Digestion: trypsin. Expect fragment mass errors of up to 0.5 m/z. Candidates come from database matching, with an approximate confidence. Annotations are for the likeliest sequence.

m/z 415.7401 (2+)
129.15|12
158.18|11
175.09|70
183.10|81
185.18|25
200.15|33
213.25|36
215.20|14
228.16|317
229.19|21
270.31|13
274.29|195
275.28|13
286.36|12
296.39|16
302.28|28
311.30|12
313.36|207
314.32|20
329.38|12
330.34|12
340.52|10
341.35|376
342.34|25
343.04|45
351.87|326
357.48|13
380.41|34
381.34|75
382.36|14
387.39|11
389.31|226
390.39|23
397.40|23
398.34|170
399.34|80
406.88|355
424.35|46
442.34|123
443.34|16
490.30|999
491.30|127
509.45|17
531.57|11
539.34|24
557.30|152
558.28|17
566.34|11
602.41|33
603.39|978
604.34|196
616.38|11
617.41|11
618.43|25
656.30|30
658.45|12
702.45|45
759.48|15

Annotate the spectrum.
m/z 175.09: y1 +R
m/z 274.29: y2 +V
m/z 389.31: y3 +D
m/z 490.30: y4 +T
m/z 603.39: y5 +I
m/z 302.28: y5(2+)
m/z 702.45: y6 +V
m/z 351.87: y6(2+)
m/z 380.41: y7(2+) +G
m/z 228.16: b3 +AGV
m/z 341.35: b4 +I
m/z 442.34: b5 +T
m/z 557.30: b6 +D
m/z 656.30: b7 +V
m/z 424.35: b5-H2O
m/z 539.34: b6-H2O
m/z 200.15: a3
m/z 313.36: a4
m/z 406.88: parent-H2O(2+)
m/z 390.39: y3 13C
m/z 443.34: b5 13C
m/z 491.30: y4 13C
m/z 558.28: b6 13C
m/z 604.34: y5 13C

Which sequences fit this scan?
#1 AGVITDVR: 99%

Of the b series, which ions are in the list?
b3, b4, b5, b6 and b7.

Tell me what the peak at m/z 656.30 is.
At m/z 656.30: b7, corresponding to the first 7 residues (AGVITDV), charge 1+.

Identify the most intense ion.
What appears at m/z 490.30 is y4, namely the last 4 residues (TDVR), charge 1+.

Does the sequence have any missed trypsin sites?
No missed cleavages.